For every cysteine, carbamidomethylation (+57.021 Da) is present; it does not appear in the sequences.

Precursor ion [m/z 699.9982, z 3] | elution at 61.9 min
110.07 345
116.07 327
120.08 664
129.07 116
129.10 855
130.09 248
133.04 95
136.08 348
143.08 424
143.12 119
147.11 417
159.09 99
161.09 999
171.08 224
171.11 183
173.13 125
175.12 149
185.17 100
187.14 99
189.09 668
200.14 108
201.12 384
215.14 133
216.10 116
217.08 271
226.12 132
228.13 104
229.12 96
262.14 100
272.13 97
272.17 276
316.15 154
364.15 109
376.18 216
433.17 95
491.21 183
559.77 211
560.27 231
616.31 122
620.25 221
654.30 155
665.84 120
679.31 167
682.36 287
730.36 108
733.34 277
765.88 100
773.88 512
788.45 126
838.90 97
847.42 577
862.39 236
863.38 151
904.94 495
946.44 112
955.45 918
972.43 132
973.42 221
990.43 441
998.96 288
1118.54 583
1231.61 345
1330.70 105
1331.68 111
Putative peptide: TSTDFSEVIKQELEDNDK
Confidence in the match: high
Competing matches: none
PTMs: none
Chemical formula: C88H140N22O37
Theoretical neutral mass: 2096.9750 Da
Intensity explained: 71%
Backbone bonds with an ion: 17 of 17
Fragment ions:
147.11  y1
262.14  y2
376.18  y3
491.21  y4
620.25  y5
733.34  y6
862.39  y7
990.43  y8
1118.54  y9
559.77  y9++
1231.61  y10
616.31  y10++
1330.70  y11
665.84  y11++
730.36  y12++
773.88  y13++
847.42  y14++
904.94  y15++
955.45  y16++
998.96  y17++
189.09  b2
129.10  y1-H2O
130.09  y1-NH3
972.43  y8-H2O
973.42  y8-NH3
838.90  y14-NH3++
946.44  y16-H2O++
171.08  b2-H2O
272.13  b3-H2O
161.09  a2
201.12  int. EV-CO
217.08  int. TD
229.12  int. EV
316.15  int. SEV
364.15  int. TDF
120.08  Imm-F

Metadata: Organisms in this study: Homo sapiens and Mus musculus. The sample: strain: C57BL/6; material: cerebellum; genotype: wild type; extract: whole tissue lysate (8 M urea); method: Orbitrap Exploris 480. Digestion of the proteins employed trypsin. Dissociation method: HCD.